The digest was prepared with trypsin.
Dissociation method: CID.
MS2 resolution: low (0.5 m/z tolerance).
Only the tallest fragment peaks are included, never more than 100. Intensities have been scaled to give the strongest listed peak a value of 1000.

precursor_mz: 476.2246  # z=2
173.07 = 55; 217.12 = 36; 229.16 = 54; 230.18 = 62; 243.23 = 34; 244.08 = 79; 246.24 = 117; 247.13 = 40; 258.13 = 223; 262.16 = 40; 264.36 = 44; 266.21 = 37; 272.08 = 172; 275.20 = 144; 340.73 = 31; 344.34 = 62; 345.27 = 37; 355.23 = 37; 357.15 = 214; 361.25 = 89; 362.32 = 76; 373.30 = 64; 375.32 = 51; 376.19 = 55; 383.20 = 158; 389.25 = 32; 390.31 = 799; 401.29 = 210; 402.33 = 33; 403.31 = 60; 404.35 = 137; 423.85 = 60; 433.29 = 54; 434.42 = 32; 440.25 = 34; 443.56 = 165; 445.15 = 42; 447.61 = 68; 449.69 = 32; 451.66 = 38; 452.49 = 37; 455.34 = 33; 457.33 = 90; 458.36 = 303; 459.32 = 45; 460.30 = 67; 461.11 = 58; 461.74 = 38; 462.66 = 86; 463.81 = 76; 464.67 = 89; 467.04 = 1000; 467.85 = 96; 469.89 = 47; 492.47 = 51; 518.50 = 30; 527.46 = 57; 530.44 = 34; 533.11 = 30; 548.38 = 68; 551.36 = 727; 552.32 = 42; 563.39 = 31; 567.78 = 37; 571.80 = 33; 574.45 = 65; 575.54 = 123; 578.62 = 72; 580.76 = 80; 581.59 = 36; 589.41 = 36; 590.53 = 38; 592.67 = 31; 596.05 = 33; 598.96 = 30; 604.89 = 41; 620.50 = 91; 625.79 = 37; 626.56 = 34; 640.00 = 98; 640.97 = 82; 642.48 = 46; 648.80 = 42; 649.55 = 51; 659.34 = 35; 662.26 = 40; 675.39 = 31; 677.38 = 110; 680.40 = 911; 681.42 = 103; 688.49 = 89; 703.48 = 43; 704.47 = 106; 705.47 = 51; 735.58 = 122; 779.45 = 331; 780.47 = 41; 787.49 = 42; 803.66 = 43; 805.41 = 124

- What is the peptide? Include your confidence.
  GDVEFEGAK 99%

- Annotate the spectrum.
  {"y3": 275.20, "y4": 404.35, "y5": 551.36, "y6": 680.40, "y7": 779.45, "y7++": 390.31, "b2": 173.07, "b3": 272.08, "b4": 401.29, "b5": 548.38, "b6": 677.38, "b8": 805.41, "y3-NH3": 258.13, "b4-H2O": 383.20, "b6-H2O": 659.34, "b8-H2O": 787.49, "p-H2O++": 467.04, "b4 iso1": 402.33, "y5 iso1": 552.32, "y6 iso1": 681.42, "y7 iso1": 780.47}

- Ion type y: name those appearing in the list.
  y3, y4, y5, y6 and y7.

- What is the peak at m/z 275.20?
  The annotation at m/z 275.20 is y3, which stands for the last 3 residues (GAK), charge 1+.

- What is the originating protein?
  Bifunctional protein FolD (folD, P54382), residues 241 to 249.